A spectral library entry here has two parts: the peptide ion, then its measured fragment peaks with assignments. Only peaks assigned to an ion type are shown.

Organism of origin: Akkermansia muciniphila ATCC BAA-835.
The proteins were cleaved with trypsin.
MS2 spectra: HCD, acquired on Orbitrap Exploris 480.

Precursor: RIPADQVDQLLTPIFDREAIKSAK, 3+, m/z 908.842
{129.102, 53} = y1-H2O; {147.113, 17} = y1;
{270.193, 13} = b2; {305.183, 41} = y3;
{433.279, 17} = y4; {451.775, 23} = y8++;
{512.265, 25} = b9++; {553.310, 47} = b5;
{568.807, 37} = b10++; {675.874, 24} = b12++;
{681.368, 13} = b6; {687.892, 27} = y12++;
{738.417, 13} = y13++; {780.436, 14} = b7;
{895.466, 39} = b8; {902.837, 48} = precursor-H2O+++;
{903.172, 100} = precursor-NH3+++; {915.529, 17} = y16++;
{1086.610, 18} = y19++; {1136.602, 28} = b10;
{1146.629, 19} = b20++; {1210.674, 38} = b21++;
{1249.698, 13} = b11; {1350.739, 13} = b12;
{1374.776, 44} = y12; {1475.823, 14} = y13
How sure: very strong

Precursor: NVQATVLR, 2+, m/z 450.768
{101.071, 9} = imm. Q; {112.087, 3} = imm. R-NH3;
{175.119, 27} = y1; {186.124, 74} = a2;
{214.119, 11} = b2; {228.135, 3} = int VQ;
{271.177, 3} = y2-NH3; {288.202, 7} = y2;
{335.205, 12} = y6-H2O++; {342.176, 5} = b3;
{387.271, 5} = y3; {488.320, 14} = y4;
{559.356, 45} = y5; {669.404, 7} = y6-H2O;
{670.389, 17} = y6-NH3; {687.414, 100} = y6
How sure: very strong